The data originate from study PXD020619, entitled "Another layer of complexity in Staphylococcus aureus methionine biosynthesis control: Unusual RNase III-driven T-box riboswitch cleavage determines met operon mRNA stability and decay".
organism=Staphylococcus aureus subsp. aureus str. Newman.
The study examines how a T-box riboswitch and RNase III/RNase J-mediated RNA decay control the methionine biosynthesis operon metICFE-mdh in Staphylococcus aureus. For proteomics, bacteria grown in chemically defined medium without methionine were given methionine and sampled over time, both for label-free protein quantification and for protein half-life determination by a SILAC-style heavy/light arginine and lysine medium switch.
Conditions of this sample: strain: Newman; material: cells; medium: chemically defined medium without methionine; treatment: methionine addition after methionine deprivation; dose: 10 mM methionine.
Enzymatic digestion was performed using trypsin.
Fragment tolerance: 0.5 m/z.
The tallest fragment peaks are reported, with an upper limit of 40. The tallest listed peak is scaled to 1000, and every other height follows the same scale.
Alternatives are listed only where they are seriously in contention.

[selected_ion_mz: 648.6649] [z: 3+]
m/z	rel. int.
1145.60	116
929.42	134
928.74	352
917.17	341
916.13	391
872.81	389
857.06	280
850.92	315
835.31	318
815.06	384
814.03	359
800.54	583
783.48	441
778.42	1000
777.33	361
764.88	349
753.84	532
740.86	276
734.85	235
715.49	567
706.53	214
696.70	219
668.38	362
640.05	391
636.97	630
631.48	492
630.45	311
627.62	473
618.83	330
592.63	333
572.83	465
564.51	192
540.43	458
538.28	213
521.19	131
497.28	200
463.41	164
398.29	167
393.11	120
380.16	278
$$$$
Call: EAGSAVDAVFESIQNSLAK[Label:13C(6)15N(2)] - 90%
Mods: a heavy SILAC label on K19 | Formula: C77[13C]6H134N20[15N]2O31 | Taxon: Staphylococcus aureus | Order not shown by the fragments: E1-A2, G3-A5, A8-V9, F10-I13, N15-K19
Marked peaks:
398.29  b5-H2O
497.28  b6-H2O
540.43  y5
572.83  y10 2+
630.45  b7
668.38  y6
706.53  y13-H2O 2+
715.49  y13 2+
764.88  y14 2+
800.54  y15 2+ or b9
872.81  y17 2+
1145.60  b12-H2O